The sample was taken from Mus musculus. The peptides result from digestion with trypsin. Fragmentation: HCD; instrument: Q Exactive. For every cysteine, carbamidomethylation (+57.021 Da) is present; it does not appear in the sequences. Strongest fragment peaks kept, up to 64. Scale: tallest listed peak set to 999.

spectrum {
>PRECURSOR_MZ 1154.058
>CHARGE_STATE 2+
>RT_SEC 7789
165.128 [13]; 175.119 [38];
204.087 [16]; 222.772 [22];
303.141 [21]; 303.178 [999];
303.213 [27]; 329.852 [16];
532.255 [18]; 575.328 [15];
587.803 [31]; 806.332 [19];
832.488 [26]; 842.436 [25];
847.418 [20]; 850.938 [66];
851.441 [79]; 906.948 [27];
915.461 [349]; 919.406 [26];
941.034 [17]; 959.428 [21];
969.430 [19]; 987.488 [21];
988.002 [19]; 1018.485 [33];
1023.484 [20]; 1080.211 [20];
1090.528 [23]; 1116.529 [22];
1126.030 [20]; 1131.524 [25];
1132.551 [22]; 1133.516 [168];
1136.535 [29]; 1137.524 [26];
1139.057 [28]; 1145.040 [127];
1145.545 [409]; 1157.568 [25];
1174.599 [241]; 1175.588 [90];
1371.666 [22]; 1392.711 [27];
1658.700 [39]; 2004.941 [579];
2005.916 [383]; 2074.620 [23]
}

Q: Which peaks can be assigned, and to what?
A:
175.119  y1+
303.178  y2+
532.255  y4+
1174.599  y10+
587.803  y10++
850.938  y15++
915.461  y16++
1023.484  y18++
806.332  b8+
919.406  b9+
1018.485  b10+
1133.516  b11+
2004.941  b19+
959.428  y8-NH3+
1157.568  y10-NH3+
1371.666  y12-NH3+
842.436  y15-NH3++
906.948  y16-NH3++
1116.529  y20-H2O++
1145.040  precursor-H2O++
1145.545  precursor-NH3++
851.441  y15++ 13C

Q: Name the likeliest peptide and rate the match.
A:
- GFGTDEQAIVDVVSNRSNDQR 99%

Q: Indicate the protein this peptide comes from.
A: Annexin A7 (Anxa7, Q07076), residues 175 to 195.

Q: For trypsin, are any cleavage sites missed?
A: After R16; 1 in total.

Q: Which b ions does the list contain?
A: b8, b9, b10, b11 and b19.

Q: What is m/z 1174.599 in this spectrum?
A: m/z 1174.599, ion y10+, the last 10 residues (VVSNRSNDQR), charge 1+.